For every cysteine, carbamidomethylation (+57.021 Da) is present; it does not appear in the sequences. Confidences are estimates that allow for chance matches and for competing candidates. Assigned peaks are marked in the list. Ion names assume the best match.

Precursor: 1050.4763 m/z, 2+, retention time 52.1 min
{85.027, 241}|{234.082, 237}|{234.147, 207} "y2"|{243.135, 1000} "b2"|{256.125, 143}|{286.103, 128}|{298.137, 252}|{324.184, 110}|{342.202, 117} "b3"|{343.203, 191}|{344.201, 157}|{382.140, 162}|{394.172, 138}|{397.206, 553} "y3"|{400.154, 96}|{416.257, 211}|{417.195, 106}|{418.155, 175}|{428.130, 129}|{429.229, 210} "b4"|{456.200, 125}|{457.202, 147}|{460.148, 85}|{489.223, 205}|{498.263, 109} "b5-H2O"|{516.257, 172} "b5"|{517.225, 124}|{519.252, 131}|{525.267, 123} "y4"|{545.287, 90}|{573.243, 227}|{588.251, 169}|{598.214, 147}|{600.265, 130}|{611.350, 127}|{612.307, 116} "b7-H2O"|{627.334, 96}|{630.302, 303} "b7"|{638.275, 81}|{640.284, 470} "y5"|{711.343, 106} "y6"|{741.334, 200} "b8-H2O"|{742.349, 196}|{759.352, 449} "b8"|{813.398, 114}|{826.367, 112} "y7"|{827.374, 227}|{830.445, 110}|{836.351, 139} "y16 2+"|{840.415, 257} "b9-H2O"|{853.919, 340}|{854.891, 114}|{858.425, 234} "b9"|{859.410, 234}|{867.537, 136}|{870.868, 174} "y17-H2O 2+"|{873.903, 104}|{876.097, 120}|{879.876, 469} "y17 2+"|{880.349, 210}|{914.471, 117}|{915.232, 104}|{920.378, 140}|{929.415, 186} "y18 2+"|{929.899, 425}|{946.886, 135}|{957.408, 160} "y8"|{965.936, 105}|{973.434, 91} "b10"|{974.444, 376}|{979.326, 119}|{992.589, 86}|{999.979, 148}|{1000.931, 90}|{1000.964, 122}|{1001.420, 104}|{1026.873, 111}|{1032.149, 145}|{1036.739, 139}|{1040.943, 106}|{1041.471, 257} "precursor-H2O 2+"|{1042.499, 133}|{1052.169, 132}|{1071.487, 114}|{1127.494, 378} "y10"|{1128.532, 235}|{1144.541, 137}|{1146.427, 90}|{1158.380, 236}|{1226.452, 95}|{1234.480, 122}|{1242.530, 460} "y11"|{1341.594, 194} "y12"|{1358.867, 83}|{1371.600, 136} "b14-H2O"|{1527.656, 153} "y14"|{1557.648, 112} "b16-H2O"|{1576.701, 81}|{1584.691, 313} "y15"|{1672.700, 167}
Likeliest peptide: LEVSSGGEVN[Deamidated]GLMDADQYSK
Est. probability: 0.99
Theoretical neutral mass: 2098.9365 Da
Error: +0.7 ppm
Intensity explained: 43%
Bond coverage: 16 of 19
Neutral mass: 2098.938 Da

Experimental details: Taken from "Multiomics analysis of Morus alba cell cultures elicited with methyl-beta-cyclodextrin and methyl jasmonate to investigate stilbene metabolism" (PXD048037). Species of origin: Morus alba. Proteolysis: trypsin. Precursors were fragmented using CID; instrument: 6550 iFunnel Q-TOF LC/MS.